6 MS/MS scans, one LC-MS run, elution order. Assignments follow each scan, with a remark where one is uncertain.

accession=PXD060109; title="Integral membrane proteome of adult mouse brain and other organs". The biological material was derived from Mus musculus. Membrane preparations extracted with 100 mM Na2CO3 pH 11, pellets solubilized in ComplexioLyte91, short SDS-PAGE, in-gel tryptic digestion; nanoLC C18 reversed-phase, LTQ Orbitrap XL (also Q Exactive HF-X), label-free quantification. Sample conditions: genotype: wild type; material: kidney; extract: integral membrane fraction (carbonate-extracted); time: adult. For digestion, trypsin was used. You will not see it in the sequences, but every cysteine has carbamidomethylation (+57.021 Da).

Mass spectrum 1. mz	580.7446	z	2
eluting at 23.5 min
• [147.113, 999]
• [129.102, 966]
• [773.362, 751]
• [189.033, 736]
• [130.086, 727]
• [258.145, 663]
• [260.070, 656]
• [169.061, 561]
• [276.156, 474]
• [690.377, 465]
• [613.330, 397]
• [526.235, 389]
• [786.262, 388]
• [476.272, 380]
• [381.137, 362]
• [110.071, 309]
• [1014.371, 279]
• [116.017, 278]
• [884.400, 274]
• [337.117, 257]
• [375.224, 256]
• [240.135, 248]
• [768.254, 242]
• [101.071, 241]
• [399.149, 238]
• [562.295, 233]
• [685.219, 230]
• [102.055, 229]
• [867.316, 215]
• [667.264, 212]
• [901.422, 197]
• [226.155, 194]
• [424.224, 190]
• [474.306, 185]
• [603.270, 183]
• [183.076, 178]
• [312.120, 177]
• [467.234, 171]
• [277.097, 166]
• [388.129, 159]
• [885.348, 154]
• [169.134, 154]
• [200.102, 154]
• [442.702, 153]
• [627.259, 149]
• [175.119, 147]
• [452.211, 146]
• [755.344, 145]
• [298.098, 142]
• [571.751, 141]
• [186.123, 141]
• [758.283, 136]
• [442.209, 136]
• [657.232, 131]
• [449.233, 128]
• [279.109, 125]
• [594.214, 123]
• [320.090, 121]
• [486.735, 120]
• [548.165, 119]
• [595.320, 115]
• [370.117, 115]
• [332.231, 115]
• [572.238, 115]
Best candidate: no peptide assigned
Precursor neutral mass: 1159.475 Da

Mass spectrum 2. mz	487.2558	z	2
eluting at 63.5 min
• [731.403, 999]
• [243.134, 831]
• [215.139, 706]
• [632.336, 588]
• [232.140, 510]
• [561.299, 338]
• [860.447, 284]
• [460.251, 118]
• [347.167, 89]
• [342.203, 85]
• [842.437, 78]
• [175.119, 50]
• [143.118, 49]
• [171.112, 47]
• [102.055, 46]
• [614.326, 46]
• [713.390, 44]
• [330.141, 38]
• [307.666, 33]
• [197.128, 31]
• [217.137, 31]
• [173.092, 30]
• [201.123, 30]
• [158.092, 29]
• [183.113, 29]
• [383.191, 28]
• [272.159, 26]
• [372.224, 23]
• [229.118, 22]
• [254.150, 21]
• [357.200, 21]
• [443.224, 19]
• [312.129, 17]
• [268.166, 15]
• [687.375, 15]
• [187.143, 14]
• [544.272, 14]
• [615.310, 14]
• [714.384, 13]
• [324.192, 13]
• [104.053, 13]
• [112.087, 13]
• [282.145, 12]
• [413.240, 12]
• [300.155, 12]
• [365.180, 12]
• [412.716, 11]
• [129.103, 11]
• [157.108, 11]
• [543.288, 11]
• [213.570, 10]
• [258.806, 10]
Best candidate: unknown
Precursor neutral mass: 972.497 Da
Several fragments fit a peptide of similar m/z: IEVATLDGR, 2+, precursor 487.27. Ions: y1+ 175.119, y2+ 232.140, b2+ 243.134, b3+ 342.203, y3+ 347.167, b4+ 413.240, y4+ 460.251, y5+ 561.299, y6+ 632.336, y7+ 731.403, y8+ 860.447

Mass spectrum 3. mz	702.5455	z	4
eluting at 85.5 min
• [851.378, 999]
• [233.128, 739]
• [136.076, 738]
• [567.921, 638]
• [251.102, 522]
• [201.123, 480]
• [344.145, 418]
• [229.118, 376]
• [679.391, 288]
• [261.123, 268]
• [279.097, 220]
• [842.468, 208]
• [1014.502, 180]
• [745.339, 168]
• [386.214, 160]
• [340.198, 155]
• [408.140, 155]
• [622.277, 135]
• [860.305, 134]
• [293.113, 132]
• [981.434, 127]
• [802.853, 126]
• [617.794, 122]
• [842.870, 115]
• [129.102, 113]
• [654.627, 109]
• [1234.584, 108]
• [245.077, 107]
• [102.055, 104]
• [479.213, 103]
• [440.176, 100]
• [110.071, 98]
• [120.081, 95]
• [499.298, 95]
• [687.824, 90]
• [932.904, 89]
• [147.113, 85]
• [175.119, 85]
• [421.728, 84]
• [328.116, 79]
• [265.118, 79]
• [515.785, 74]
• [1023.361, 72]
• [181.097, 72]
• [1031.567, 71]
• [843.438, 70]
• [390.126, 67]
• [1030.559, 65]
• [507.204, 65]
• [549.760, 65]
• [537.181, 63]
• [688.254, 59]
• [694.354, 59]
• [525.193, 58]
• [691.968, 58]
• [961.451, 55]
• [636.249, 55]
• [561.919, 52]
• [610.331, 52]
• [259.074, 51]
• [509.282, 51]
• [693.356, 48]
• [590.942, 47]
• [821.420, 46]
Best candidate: none found
Precursor neutral mass: 2806.153 Da

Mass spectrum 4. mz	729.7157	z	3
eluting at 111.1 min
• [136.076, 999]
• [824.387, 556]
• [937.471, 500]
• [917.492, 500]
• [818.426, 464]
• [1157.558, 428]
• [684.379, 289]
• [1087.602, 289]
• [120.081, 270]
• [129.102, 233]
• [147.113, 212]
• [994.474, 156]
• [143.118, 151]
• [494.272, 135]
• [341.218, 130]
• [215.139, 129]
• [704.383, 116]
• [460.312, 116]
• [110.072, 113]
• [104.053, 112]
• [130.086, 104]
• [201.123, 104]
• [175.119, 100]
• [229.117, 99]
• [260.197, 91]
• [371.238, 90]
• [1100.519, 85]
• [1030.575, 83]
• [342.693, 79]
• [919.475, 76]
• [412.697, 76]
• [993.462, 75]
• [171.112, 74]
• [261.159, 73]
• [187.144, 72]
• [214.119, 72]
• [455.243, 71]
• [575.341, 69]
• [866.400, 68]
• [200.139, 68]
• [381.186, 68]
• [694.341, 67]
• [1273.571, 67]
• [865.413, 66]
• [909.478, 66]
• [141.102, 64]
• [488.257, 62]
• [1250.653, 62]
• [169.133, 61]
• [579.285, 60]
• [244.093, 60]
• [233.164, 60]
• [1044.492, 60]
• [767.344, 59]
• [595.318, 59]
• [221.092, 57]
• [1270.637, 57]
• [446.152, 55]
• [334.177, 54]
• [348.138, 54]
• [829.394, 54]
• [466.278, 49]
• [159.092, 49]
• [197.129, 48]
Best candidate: unknown
Precursor neutral mass: 2186.125 Da

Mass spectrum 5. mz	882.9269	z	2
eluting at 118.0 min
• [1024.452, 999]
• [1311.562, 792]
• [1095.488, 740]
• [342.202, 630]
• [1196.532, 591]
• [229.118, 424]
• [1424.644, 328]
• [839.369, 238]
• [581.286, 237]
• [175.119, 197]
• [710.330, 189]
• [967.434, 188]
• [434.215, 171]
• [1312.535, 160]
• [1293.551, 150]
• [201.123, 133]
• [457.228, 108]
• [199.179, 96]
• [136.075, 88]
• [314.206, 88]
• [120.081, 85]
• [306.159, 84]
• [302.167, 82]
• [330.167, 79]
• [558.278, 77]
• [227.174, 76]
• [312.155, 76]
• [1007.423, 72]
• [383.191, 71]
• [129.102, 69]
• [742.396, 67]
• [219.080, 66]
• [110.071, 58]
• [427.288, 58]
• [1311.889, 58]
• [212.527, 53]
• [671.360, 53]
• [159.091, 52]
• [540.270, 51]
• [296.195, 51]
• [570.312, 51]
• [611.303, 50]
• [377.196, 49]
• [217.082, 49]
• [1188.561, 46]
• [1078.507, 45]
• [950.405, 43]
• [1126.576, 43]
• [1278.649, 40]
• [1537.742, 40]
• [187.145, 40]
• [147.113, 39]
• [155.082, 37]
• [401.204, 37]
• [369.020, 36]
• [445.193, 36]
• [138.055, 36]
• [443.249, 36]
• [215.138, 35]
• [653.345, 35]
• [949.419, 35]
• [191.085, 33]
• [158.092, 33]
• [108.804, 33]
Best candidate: not identified
Precursor neutral mass: 1763.839 Da

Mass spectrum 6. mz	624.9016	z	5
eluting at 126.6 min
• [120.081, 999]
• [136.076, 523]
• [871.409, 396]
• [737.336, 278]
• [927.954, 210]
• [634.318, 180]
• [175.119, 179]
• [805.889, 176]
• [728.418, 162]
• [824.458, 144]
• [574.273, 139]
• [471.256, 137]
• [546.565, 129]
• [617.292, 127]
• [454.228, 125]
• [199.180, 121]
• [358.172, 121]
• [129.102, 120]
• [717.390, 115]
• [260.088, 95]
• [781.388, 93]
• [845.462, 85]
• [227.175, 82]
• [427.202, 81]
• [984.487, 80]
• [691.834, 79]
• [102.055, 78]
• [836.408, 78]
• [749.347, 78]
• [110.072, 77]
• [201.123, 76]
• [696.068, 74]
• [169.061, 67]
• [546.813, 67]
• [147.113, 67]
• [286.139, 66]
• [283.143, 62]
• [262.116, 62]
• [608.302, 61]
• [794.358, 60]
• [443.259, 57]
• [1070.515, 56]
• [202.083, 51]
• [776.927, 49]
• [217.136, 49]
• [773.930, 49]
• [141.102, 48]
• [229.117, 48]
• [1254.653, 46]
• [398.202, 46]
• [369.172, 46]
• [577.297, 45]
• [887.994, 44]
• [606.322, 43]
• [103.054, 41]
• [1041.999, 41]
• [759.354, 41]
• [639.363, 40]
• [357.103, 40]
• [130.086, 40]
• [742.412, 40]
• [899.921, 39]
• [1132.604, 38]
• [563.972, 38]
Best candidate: unknown
Precursor neutral mass: 3119.472 Da